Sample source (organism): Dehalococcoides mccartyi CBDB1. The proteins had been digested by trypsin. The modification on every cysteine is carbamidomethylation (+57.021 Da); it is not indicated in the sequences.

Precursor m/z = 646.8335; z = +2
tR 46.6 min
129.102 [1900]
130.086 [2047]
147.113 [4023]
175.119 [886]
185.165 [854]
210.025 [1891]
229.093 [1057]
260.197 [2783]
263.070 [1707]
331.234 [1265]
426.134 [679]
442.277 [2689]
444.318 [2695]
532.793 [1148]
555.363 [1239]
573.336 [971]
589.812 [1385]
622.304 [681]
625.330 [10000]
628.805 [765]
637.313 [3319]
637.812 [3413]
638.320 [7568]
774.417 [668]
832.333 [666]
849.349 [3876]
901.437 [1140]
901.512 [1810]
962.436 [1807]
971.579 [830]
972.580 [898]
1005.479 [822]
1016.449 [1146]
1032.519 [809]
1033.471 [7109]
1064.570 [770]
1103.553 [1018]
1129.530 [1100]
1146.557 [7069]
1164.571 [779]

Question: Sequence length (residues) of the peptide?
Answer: 11 residues long.

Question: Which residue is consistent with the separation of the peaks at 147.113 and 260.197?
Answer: The match is leucine or isoleucine (L/I): gap 113.084, residue mass 113.084.

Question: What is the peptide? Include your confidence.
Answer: {"(+43.01)-ANYGERDLALK": "good"}

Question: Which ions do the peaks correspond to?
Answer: 638.320 parent-NH3++; 1033.471 b9; 1146.557 b10; 147.113 y1; 849.349 b7; 260.197 y2; 444.318 y4; 130.086 y1-NH3; 129.102 y1-H2O; 901.512 y8; 962.436 b8; 589.812 y10++; 331.234 y3; 532.793 y9++; 1016.449 b9-NH3; 1129.530 b10-NH3; 229.093 b2; 1005.479 a9; 1064.570 y9

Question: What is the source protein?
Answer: Uncharacterized protein (cbdbA59, A0A916KL87), residues 56 to 66.

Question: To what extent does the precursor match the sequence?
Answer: Error +0.3 ppm vs. calculated m/z 646.8333.

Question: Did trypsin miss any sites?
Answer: 1 missed, following R6.

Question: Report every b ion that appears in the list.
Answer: b2, b7, b8, b9 and b10.